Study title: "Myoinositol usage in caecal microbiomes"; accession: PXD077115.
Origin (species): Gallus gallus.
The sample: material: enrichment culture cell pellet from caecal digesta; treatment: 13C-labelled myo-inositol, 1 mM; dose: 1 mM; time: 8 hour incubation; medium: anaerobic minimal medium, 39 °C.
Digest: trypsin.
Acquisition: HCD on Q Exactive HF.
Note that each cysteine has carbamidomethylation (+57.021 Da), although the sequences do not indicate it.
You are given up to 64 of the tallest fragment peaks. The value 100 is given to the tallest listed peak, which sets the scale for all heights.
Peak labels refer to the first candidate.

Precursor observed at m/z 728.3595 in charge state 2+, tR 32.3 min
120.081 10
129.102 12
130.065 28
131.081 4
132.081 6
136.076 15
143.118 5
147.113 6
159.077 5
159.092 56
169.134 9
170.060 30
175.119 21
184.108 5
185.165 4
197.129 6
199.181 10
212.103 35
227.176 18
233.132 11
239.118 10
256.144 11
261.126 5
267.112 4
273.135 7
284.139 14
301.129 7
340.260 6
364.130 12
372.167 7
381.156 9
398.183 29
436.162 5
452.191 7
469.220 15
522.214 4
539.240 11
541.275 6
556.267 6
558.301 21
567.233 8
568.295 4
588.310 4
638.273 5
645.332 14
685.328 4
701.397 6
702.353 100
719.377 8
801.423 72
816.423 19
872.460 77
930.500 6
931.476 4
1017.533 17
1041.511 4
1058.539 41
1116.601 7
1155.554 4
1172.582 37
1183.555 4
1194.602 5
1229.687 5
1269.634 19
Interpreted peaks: 175.119 is y1 +R, 558.301 is y5, 645.332 is y6 +S, 702.353 is y7 +G, 801.423 is y8 +V, 872.460 is y9 +A, 1058.539 is y10 +W, 1172.582 is y11 +N, 1269.634 is y12 +P, 284.139 is b2 +WP, 398.183 is b3 +N, 541.275 is y5-NH3, 685.328 is y7-NH3, 1041.511 is y10-NH3, 1155.554 is y11-NH3, 381.156 is b3-NH3, 567.233 is b4-NH3, 638.273 is b5-NH3, 256.144 is a2, 184.108 is int PN-CO, 212.103 is int PN, 273.135 is int NW-CO, 301.129 is int NW, 372.167 is int NWA, 469.220 is int PNWA, 159.092 is Imm-W
Candidate sequences:
* WPNWAVGSPNTAR, 99%
Chemical formula: C66H94N20O18
Calculated monoisotopic mass: 1454.7055 Da
Intensity explained: 65%
Bond coverage: 9 of 12
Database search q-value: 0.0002
Source protein: Amino acid transporter heavy chain SLC3A1 (SLC3A1, E1C011)
Position in protein: 440-452
Residues whose order the peaks leave open: P9-A12
Another precursor seems to contribute: ILLVSGTALAASPSR (2+, m/z 728.43): 227.176 is b2, 340.260 is b3, 588.310 is y6, 701.397 is y7, 930.500 is y10, 1017.533 is y11, 1116.601 is y12, 1229.687 is y13